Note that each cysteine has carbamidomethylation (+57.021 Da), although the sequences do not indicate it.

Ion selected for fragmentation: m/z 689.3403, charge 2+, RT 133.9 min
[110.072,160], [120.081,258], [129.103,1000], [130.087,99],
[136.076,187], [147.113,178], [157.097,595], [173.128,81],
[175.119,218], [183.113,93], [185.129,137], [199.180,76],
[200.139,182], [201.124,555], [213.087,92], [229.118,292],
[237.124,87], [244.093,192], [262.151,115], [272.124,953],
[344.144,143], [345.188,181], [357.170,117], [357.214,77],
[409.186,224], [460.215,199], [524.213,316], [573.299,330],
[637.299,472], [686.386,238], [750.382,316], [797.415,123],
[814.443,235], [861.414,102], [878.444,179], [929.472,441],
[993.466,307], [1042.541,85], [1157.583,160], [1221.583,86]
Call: GVDLDQLLDM[Oxidation]SR (prob. 99%)
PTMs: oxidation on M10
Precursor error: +4.0 ppm
Residues whose order the peaks leave open: G1-V2
Ions assigned:
[110.072,160] unassigned, [120.081,258] unassigned, [129.103,1000] a2, [130.087,99] unassigned,
[136.076,187] unassigned, [147.113,178] unassigned, [157.097,595] b2, [173.128,81] unassigned,
[175.119,218] y1, [183.113,93] unassigned, [185.129,137] unassigned, [199.180,76] unassigned,
[200.139,182] unassigned, [201.124,555] internal-DL-CO, [213.087,92] unassigned, [229.118,292] internal-DL,
[237.124,87] unassigned, [244.093,192] internal-DQ, [262.151,115] y2, [272.124,953] b3,
[344.144,143] internal-DLD, [345.188,181] y3-CH4SO, [357.170,117] unassigned, [357.214,77] unassigned,
[409.186,224] y3, [460.215,199] y4-CH4SO, [524.213,316] y4, [573.299,330] y5-CH4SO,
[637.299,472] y5, [686.386,238] y6-CH4SO, [750.382,316] y6, [797.415,123] unassigned,
[814.443,235] y7-CH4SO, [861.414,102] y7-NH3, [878.444,179] y7, [929.472,441] y8-CH4SO,
[993.466,307] y8, [1042.541,85] unassigned, [1157.583,160] y10-CH4SO, [1221.583,86] y10

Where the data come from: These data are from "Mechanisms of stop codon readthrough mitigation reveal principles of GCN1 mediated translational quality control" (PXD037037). The study covers Caenorhabditis elegans and Homo sapiens. Protease: trypsin. MS2 spectra: HCD, acquired on Q Exactive HF.